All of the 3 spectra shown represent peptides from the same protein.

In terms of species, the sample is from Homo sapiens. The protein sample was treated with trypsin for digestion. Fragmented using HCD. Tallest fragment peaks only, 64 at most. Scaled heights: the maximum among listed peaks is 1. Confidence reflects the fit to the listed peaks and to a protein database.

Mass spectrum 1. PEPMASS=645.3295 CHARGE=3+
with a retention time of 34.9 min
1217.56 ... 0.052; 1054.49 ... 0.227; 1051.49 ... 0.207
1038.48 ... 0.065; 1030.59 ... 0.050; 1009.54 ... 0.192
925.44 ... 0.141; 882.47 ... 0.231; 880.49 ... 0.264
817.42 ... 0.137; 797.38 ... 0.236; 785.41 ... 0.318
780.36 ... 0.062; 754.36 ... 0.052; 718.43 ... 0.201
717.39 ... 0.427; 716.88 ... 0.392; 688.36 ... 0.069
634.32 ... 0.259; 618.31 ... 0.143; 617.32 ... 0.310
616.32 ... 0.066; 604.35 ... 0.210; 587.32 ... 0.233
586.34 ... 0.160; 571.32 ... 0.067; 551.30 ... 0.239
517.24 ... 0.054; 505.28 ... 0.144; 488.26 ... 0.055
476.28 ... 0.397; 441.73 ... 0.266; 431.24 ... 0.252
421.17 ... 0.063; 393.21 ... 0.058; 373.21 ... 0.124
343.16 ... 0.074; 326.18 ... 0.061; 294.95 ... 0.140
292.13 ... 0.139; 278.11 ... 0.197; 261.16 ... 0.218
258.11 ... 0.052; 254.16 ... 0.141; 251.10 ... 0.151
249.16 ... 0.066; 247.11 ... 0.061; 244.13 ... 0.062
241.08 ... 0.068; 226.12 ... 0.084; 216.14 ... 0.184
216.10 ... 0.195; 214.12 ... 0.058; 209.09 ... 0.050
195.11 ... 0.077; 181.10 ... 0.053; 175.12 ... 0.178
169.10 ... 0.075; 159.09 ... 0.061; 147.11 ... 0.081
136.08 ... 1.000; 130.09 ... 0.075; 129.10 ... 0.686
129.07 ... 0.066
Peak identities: 147.11 y1, 261.16 y2, 476.28 y4, 604.35 y5, 880.49 y7, 1009.54 y8, 505.28 b4, 634.32 b5, 797.38 b6, 925.44 b7, 1054.49 b8, 1217.56 b9, 129.10 y1-H2O, 130.09 y1-NH3, 244.13 y2-NH3, 586.34 y5-H2O, 587.32 y5-NH3, 488.26 b4-NH3, 616.32 b5-H2O, 780.36 b6-NH3, 343.16 internal-NVE, 421.17 internal-EYQ, 136.08 Imm-Y
Match: KYNVEYQEYLQSKNK
Confidence: firm
Lower-ranked matches: none

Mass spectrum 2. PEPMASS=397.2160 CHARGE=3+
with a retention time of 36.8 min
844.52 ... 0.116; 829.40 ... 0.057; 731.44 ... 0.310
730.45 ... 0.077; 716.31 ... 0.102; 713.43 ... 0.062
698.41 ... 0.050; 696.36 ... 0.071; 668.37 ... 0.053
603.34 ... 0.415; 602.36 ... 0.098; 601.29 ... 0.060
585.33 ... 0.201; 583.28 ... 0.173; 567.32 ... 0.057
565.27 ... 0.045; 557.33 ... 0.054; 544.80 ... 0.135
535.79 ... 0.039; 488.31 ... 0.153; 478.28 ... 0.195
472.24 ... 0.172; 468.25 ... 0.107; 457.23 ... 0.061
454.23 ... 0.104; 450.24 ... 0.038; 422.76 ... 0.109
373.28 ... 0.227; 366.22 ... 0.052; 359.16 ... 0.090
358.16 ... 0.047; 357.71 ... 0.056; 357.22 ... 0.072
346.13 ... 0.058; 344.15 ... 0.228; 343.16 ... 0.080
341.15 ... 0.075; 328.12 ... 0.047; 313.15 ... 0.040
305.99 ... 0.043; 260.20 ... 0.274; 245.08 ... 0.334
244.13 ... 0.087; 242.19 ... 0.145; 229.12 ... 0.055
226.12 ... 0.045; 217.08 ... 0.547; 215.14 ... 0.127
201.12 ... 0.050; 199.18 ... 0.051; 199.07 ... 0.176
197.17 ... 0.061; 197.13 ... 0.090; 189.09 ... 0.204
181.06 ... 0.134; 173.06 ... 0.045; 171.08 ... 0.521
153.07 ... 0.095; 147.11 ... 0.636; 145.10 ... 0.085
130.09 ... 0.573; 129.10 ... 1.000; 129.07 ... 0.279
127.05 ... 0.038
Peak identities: 147.11 y1, 260.20 y2, 373.28 y3, 488.31 y4, 603.34 y5, 731.44 y6, 366.22 y6(2+), 844.52 y7, 422.76 y7(2+), 544.80 y9(2+), 217.08 b2, 346.13 b3, 129.10 y1-H2O, 130.09 y1-NH3, 242.19 y2-H2O, 585.33 y5-H2O, 713.43 y6-H2O, 357.22 y6-H2O(2+), 357.71 y6-NH3(2+), 478.28 y8-H2O(2+), 535.79 y9-H2O(2+), 199.07 b2-H2O, 328.12 b3-H2O, 189.09 a2, 201.12 internal-DL-CO, 229.12 internal-DL, 244.13 internal-KN(deam), 245.08 internal-DE, 344.15 internal-N(deam)DL, 358.16 internal-DEL, 359.16 internal-KN(deam)D, 457.23 internal-N(deam)DLL, 472.24 internal-LKN(deam)D
Match: TDELKN(deam)DLLK
Confidence: firm
Lower-ranked matches: none

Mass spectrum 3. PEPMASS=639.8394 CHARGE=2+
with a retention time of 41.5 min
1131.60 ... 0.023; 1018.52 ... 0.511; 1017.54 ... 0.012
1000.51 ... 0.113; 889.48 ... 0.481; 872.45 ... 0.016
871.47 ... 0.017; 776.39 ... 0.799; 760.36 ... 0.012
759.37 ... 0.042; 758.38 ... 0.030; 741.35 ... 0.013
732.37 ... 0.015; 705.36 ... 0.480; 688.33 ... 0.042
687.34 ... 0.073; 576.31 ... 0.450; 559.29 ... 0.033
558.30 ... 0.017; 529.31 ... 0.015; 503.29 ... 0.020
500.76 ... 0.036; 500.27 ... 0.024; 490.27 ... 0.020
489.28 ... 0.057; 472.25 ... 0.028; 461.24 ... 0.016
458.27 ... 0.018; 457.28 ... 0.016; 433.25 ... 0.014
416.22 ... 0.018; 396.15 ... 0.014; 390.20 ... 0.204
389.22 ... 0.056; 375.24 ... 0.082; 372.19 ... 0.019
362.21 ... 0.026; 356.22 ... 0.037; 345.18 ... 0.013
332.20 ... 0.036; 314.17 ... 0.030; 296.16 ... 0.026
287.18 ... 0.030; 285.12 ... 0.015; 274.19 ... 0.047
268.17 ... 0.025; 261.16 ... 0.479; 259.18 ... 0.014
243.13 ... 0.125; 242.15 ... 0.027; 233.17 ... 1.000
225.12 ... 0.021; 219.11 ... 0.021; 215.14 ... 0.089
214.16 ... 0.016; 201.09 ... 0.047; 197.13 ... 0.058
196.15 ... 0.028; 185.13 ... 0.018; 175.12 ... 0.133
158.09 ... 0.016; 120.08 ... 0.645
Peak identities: 175.12 y1, 274.19 y2, 375.24 y3, 489.28 y4, 576.31 y5, 705.36 y6, 776.39 y7, 889.48 y8, 1018.52 y9, 1131.60 y10, 261.16 b2, 390.20 b3, 503.29 b4, 158.09 y1-NH3, 472.25 y4-NH3, 558.30 y5-H2O, 559.29 y5-NH3, 687.34 y6-H2O, 688.33 y6-NH3, 758.38 y7-H2O, 759.37 y7-NH3, 871.47 y8-H2O, 872.45 y8-NH3, 1000.51 y9-H2O, 500.76 y9-H2O(2+), 372.19 b3-H2O, 233.17 a2, 362.21 a3, 185.13 internal-LA, 201.09 internal-AE, 215.14 internal-LQ(deam)-CO, 243.13 internal-LQ(deam), 314.17 internal-Q(deam)LA, 356.22 internal-LQ(deam)L, 120.08 Imm-F
Match: FLQ(deam)LAESNTVR
Confidence: firm
Lower-ranked matches: none

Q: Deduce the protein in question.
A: AMSH-like protease (STAMBPL1, Q96FJ0).

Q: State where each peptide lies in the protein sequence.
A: TDELKNDLLK (118-127), KYNVEYQEYLQSKNK (128-142), FLQLAESNTVR (279-289).

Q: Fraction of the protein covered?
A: The peptides include 36 of the 436 residues of the protein (8%).